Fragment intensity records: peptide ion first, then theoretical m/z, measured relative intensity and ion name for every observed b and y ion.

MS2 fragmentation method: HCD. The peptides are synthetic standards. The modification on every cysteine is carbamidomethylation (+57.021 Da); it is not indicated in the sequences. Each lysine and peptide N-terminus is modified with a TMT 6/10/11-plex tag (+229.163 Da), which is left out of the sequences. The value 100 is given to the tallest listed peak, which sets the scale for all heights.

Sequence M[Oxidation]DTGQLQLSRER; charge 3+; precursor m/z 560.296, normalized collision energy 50
175.119	100	y1
230.635	3	y3^2+
274.151	5	y4^2+
304.162	23	y2
330.693	4	y5^2+
377.206	9	b1
394.722	5	y6^2+
451.264	5	y7^2+
460.263	3	y3
492.233	9	b2
515.294	4	y8^2+
543.804	29	y9^2+
547.295	9	y4
593.280	6	b3
594.328	10	y10^2+
650.302	6	b4
651.842	2	y11^2+
660.379	9	y5
688.364	4	b10^2+
778.360	4	b5
788.437	5	y6
901.521	4	y7
1029.580	1	y8

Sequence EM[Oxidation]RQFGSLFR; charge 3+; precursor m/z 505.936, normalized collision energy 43
175.119	100	y1
322.187	20	y2
331.678	4	b3^2+
359.213	42	b1
435.271	14	y3
505.780	13	y8^2+
522.303	17	y4
541.269	5	b7^2+
579.325	51	y5
597.811	1	b8^2+
662.349	1	b3
726.393	21	y6
854.452	10	y7
937.476	1	b5

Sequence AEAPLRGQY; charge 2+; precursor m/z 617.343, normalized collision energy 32
182.081	9	y1
301.207	31	b1
310.140	3	y2
367.161	3	y3
430.250	60	b2
434.266	70	b6^2+
462.777	17	b7^2+
501.287	100	b3
523.262	5	y4
526.806	39	b8^2+
598.340	11	b4
636.346	2	y5
711.424	51	b5
733.399	30	y6
804.436	56	y7
867.525	1	b6
924.546	2	b7
933.479	30	y8

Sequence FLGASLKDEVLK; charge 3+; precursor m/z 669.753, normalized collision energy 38
376.276	62	y1
377.239	75	b1
489.360	44	y2
490.323	38	b2
547.344	19	b3
588.428	25	y3
595.381	19	y6^2+
618.381	19	b4
645.895	100	b8^2+
651.924	12	y7^2+
695.440	19	y8^2+
705.413	19	b5
710.416	56	b9^2+
717.471	62	y4
730.958	12	y9^2+
759.469	81	y10^2+
759.950	81	b10^2+
816.011	75	y11^2+
816.492	75	b11^2+
818.497	12	b6
832.498	25	y5

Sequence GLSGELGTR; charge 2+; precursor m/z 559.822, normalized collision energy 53
175.119	100	y1
276.167	9	y2
287.192	53	b1
333.188	12	y3
400.276	37	b2
446.272	30	y4
487.308	40	b3
544.329	53	b4
575.315	4	y5
632.336	5	y6
673.372	59	b5
719.368	6	y7
786.456	3	b6

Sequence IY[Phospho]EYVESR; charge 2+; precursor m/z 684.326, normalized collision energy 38
175.119	54	y1
262.151	100	y2
343.254	28	b1
391.194	16	y3
490.262	7	y4
586.284	8	b2
653.325	15	y5
715.327	34	b3
782.368	6	y6
878.390	42	b4
977.458	25	b5
1025.398	14	y7
1106.501	22	b6